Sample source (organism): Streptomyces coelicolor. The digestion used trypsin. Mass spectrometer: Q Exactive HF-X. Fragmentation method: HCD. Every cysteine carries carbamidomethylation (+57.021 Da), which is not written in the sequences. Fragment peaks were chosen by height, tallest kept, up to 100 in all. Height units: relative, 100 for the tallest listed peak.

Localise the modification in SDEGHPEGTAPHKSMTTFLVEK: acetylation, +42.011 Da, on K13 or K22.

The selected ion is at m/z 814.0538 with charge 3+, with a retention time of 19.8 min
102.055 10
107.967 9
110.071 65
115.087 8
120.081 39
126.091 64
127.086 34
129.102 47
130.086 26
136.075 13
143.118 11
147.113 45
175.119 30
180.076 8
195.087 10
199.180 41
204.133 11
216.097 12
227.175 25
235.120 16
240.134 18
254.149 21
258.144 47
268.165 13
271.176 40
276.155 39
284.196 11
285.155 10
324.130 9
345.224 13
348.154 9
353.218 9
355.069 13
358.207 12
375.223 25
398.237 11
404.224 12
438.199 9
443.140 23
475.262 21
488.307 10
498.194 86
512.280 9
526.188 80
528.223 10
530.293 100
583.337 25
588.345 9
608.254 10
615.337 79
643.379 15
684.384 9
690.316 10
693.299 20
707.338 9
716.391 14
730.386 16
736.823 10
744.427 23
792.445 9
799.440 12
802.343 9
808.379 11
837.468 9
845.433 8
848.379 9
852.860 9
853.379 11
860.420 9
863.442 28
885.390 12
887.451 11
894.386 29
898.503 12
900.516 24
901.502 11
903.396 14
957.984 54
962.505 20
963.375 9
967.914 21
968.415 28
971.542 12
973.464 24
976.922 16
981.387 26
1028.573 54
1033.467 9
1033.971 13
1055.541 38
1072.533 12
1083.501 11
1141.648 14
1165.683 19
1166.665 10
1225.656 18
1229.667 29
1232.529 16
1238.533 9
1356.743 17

K13 bears the modification, and the peptide is SDEGHPEGTAPHK(ac)SMTTFLVEK. A fit to y1 at 147.113, y2 at 276.155 and y9 at 1055.541 is obtained with K13 and not with K22.

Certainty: confident, 99%
Peak labels: immonium E at 102.055 | immonium H at 110.071 | immonium F at 120.081 | immonium K(ac)-NH3 at 126.091 | y1-H2O at 129.102 | y1-NH3 at 130.086 | immonium K(ac) at 143.118 | y1 at 147.113 | y2-H2O at 258.144 | y2 at 276.155 | EGH internal at 324.130 | y3 at 375.223 | y4 at 488.307 | a5 at 498.194 | b5 at 526.188 | b12²⁺ at 608.254 | y12²⁺ at 730.386 | b14²⁺ at 736.823 | b15²⁺ at 802.343 | p-NH3³⁺ at 808.379 | y7 at 837.468 | b16²⁺ at 852.860 | b17-H2O²⁺ at 894.386 | b17²⁺ at 903.396 | y17²⁺ at 957.984 | b10-H2O at 963.375 | b18-H2O²⁺ at 967.914 | b18-NH3²⁺ at 968.415 | b18²⁺ at 976.922 | b10 at 981.387 | b19²⁺ at 1033.467 | b19²⁺ M+1 at 1033.971 | y9 at 1055.541 | y10 at 1225.656